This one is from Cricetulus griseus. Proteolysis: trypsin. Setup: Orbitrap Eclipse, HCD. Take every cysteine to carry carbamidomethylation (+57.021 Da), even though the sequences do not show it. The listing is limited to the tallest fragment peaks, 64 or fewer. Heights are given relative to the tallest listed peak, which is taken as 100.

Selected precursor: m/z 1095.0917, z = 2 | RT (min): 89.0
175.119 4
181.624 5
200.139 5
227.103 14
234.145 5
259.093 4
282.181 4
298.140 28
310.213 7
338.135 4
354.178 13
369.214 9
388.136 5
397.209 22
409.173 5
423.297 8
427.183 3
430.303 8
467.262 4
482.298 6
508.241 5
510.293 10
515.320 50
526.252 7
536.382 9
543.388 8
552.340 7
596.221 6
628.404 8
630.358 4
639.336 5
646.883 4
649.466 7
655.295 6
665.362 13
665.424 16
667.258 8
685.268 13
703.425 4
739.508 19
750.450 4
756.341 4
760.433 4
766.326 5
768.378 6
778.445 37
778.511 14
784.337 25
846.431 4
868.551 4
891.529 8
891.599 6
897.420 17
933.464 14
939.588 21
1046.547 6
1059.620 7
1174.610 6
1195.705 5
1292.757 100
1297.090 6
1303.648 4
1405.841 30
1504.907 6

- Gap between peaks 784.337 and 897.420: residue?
  The gap comes to 113.083. The residue that fits is leucine or isoleucine (L/I), residue mass 113.084.

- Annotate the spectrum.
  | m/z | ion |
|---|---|
| 234.145 | y2 |
| 515.320 | y5 |
| 628.404 | y6 |
| 939.588 | y9 |
| 1195.705 | y12 |
| 1292.757 | y13 |
| 646.883 | y13²⁺ |
| 1405.841 | y14 |
| 703.425 | y14²⁺ |
| 1504.907 | y15 |
| 259.093 | b2 |
| 388.136 | b3 |
| 685.268 | b6 |
| 784.337 | b7 |
| 897.420 | b8 |
| 596.221 | b5-H2O |
| 667.258 | b6-H2O |
| 766.326 | b7-H2O |
| 756.341 | a7 |
| 227.103 | int(EP) |
| 282.181 | int(IPA) |
| 298.140 | int(PEA) |
| 310.213 | int(VLP) |
| 354.178 | int(PGAQ) |
| 369.214 | int(PAIS) |
| 397.209 | int(PEAV) |
| 427.183 | int(EPEA) |
| 510.293 | int(PEAVL) |

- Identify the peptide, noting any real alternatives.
  EEEPEAVLPGAQPTLIPAISK (prob. 99%)
Probable co-eluting peptide: AKVDEFPLCGHMVSDEYEQLSSEALEAAR (3+, m/z 1094.51): y1 175.119, b2 200.139, y6 630.358, y8 846.431, y9 933.464, y10 1046.547, y11 1174.610, y12 1303.648